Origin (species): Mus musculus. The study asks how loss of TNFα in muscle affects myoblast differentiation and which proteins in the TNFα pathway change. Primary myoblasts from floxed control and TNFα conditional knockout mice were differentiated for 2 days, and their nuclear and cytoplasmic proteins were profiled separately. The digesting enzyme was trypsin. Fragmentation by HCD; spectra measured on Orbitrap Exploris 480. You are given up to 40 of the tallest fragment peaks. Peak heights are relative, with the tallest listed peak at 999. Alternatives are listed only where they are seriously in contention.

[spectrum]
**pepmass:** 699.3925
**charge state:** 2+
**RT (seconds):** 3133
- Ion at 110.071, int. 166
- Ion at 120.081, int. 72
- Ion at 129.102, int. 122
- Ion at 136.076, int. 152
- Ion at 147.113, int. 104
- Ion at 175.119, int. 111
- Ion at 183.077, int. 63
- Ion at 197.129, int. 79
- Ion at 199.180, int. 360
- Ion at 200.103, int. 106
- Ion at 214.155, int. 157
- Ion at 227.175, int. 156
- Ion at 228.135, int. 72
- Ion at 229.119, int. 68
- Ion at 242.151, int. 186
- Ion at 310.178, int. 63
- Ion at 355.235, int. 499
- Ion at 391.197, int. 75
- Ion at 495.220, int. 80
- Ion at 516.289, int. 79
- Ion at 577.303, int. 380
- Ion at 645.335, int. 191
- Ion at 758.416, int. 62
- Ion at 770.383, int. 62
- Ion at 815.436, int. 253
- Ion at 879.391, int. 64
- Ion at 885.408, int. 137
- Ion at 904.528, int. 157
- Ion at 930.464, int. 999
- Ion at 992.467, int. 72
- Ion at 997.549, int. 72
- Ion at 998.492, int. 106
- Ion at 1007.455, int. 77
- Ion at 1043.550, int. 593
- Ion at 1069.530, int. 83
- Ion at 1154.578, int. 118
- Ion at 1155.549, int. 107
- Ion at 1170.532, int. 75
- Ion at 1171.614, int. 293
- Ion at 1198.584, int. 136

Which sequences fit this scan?
IIQIN(+0.98)GIEVQNR - firm, 99%

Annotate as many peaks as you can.
y1 (175.12), a2 (199.18), internal IQ-CO (214.16), b2 (227.18), internal VQ (228.14), internal IN(+0.98) (229.12), internal IQ (242.15), b3 (355.24), y4 (516.29), y10-H2O++ (577.30), y5 (645.34), y6 (758.42), y7 (815.44), y8 (930.46), y9 (1043.55), y10-NH3 (1154.58), y10 (1171.61)

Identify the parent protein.
E3 ubiquitin-protein ligase PDZRN3 (Pdzrn3, Q69ZS0), residues 470 to 481.